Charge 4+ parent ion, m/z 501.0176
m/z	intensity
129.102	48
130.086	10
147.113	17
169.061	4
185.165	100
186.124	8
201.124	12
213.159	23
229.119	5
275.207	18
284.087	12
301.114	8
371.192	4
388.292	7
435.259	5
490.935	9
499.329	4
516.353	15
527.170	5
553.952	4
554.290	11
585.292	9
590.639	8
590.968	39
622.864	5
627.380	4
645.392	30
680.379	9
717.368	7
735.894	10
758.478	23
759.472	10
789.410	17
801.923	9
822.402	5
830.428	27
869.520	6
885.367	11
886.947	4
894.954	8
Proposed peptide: LVQ[+0.9840]GDQDKTEQLEQLKK
Confidence in the match: 0.95
Modified residues: deamidation on Q3
Formula: C85H145N23O32
Calculated mass: 2000.0426 Da
Precursor mass error: -0.7 ppm
Share of listed intensity explained: 72%
Protein match: Calcium-binding and coiled-coil domain-containing protein 2 (CALCOCO2, Q13137)
Stretches of unproven order: L1-V2, D5-Q6, K8-Q11
What each peak is:
y(1)-H2O	129.102
y(1)-NH3	130.086
y(1)	147.113
a(2)	185.165
internal VQ[+0.9840]-CO	201.124
b(2)	213.159
internal VQ[+0.9840]	229.119
y(2)	275.207
internal GDQ	301.114
internal EQL	371.192
y(3)	388.292
y(7)-NH3++	435.259
y(4)-NH3	499.329
y(4)	516.353
y(14)+++	553.952
y(10)++	622.864
y(5)-H2O	627.380
y(5)	645.392
y(11)++	680.379
y(12)-NH3++	735.894
y(6)	758.478
y(13)++	801.923
y(14)++	830.428
y(7)-NH3	869.520
y(15)++	894.954

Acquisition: Organism(s): Homo sapiens. The protease here was trypsin. The technique used to fragment the peptides was HCD.